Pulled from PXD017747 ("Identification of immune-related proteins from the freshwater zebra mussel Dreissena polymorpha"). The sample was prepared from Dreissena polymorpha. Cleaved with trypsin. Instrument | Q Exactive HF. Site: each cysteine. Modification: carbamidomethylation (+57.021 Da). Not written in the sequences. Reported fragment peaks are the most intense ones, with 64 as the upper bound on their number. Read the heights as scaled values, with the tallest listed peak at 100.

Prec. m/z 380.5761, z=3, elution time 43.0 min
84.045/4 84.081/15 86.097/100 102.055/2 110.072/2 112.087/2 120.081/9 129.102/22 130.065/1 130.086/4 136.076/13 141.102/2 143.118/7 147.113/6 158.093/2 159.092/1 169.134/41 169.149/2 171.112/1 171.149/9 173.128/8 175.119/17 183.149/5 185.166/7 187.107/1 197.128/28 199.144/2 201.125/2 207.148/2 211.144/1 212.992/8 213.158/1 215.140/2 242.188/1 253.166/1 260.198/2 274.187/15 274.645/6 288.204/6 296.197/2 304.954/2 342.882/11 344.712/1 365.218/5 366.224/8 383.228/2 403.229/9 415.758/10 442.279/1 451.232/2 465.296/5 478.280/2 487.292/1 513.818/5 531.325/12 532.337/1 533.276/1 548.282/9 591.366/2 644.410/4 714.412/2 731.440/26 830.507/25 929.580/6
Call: IPVVSIKEVR, probability 0.99
Mods: none; Molecular formula: C52H94N14O14; Calculated mass: 1138.7074 Da; Intensity explained: 74%; Bond coverage: 9 of 9; Protein's organism: Dreissena polymorpha; Precursor neutral mass: 1138.706 Da; Order not shown by the fragments: none
Ion assignments: {"imm. E-H2O": 84.045, "imm. K-NH3": 84.081, "imm. L/I": 86.097, "imm. E": 102.055, "imm. R-NH3": 112.087, "y1-NH3": 158.093, "int(PV-CO)": 169.134, "int(VV-CO)": 171.149, "int(SI-CO)": 173.128, "y1": 175.119, "a2": 183.149, "int(VS)": 187.107, "int(PV)": 197.128, "int(VV)": 199.144, "int(SI)": 201.125, "b2": 211.144, "int(IK)": 242.188, "y2": 274.187, "int(PVV)": 296.197, "y9^3": 342.882, "y6^2": 366.224, "int(PVVS)": 383.228, "y3": 403.229, "y7^2": 415.758, "y8^2": 465.296, "y9^2": 513.818, "y4": 531.325, "y5": 644.410, "y6-NH3": 714.412, "y6": 731.440, "y7": 830.507, "y8": 929.580}